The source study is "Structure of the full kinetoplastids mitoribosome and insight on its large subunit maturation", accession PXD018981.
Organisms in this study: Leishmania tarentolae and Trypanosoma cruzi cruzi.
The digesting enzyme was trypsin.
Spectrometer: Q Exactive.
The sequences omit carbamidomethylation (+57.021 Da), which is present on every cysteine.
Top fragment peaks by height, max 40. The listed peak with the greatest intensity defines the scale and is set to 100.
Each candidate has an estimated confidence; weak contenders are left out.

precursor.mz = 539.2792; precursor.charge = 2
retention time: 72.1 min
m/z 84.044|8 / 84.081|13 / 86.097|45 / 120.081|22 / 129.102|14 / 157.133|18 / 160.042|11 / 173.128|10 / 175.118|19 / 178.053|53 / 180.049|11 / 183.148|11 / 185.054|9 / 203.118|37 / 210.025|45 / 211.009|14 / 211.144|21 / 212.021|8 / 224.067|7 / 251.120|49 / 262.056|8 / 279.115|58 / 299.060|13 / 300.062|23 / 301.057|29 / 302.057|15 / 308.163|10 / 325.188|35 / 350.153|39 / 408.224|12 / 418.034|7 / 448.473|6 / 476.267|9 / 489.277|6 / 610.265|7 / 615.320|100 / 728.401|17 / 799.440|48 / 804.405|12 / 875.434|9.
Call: FMAIPQQSR, probability 95%
PTMs: none
Elemental formula: C47H76N14O13S
Theoretical neutral mass: 1076.5437 Da
Observed mass: 1076.544 Da
Residues whose order the peaks leave open: F1-M2, P5-S8
Assignments: Imm-Q-NH3 at 84.04, Imm-L/I at 86.10, Imm-F at 120.08, y1 at 175.12, internal-IP-CO at 183.15, internal-IP at 211.14, a2 at 251.12, b2 at 279.12, y5^2+ at 308.16, b3 at 350.15, y5 at 615.32, y6 at 728.40, y7 at 799.44